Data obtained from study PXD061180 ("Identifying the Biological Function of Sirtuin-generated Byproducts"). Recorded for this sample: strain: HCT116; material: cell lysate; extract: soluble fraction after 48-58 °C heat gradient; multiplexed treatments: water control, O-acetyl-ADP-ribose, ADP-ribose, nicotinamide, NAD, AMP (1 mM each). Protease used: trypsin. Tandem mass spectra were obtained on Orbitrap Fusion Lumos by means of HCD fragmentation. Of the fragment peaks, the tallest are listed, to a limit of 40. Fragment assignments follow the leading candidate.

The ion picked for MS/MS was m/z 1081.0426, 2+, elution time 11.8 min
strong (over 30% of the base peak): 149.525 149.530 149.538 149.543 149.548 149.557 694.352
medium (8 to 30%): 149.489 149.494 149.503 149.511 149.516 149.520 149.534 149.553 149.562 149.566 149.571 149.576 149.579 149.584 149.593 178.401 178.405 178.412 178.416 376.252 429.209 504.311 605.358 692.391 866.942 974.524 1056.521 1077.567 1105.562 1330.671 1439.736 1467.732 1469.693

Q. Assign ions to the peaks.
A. 429.209 [y4], 694.352 [y7], 1056.521 [y10], 1469.693 [y14], 376.252 [b1], 504.311 [b2], 605.358 [b3], 692.391 [b4], 974.524 [b7], 1105.562 [b8], 1330.671 [b10], 1467.732 [b11], 866.942 [b14++], 1077.567 [a8], 1439.736 [a11]

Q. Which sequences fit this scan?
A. [TMTpro]-AQTSPQGMPQHPPAPQGQ
Estimated probability: 0.99
Alternatives: none found